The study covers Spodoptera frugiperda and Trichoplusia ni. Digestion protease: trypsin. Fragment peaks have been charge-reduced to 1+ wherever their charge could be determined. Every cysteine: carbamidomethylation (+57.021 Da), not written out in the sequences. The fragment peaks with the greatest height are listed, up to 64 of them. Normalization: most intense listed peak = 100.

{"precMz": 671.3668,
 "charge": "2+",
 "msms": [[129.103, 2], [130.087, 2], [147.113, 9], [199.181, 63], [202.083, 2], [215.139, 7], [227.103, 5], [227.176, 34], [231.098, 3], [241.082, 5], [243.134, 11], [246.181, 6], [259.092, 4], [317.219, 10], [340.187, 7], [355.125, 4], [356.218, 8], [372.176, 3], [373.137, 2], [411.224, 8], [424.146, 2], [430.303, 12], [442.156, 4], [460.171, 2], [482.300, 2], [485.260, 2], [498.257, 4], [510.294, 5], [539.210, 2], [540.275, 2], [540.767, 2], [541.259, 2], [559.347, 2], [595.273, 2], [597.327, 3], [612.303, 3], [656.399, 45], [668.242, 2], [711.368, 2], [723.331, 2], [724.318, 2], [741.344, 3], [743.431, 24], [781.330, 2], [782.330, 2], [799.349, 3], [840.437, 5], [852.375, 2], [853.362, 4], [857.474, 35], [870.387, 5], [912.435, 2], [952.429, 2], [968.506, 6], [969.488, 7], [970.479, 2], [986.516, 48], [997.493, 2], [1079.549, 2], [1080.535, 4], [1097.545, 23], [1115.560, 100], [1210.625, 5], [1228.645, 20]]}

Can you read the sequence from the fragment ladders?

At charge 2+, a precursor m/z of 671.3668 gives a neutral mass of 1340.719 Da.

Reading the y ions from the C-terminus, with water plus a proton (19.018) as the start:
y1 147.113: +128.095 = K
y2 246.181: +99.068 = V
y3 317.219: +71.038 = A
y4 430.303: +113.084 = L/I
y5 559.347: +129.044 = E
y6 656.399: +97.052 = P
y7 743.431: +87.032 = S
y8 857.474: +114.043 = N
y9 986.516: +129.042 = E
y10 1115.560: +129.044 = E
y11 1228.645: +113.085 = L/I
Going from the last y ion to the whole peptide (MH+): 113.08 = L/I

b series, N-terminal end first, starting from the mass of a proton (1.007):
b2 227.176: +226.169 = tentatively L/I + L/I
b3 356.218: +129.042 = E
b4 485.260: +129.042 = E
b? 912.435: +427.175 = residues not identified by this step

The matched sequence, ILEENSPELAVK, has a theoretical mass of 1340.719 Da. The steps do not tell L from I, so the letters chosen there are not shown by the ladders.

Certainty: 99%
Identified fragments: 1115.560: y10, 199.181: a2, 986.516: y9, 656.399: y6, 857.474: y8, 227.176: b2, 743.431: y7, 1097.545: y10-H2O, 1228.645: y11, 430.303: y4, 243.134: int LE, 317.219: y3, 147.113: y1, 411.224: int PELA, 356.218: b3, 215.139: int LE-CO, 969.488: y9-NH3, 340.187: int PEL, 246.181: y2, 968.506: y9-H2O, 510.294: int PELAV, 227.103: int PE, 1210.625: y11-H2O, 241.082: int EE-H2O, 259.092: int EE, 355.125: int EEN-H2O, 372.176: int LEE, 231.098: int EE-CO, 373.137: int EEN, 130.087: y1-NH3, 559.347: y5, 485.260: b4, 129.103: y1-H2O, 912.435: b8, 202.083: int NS, 460.171: int EENS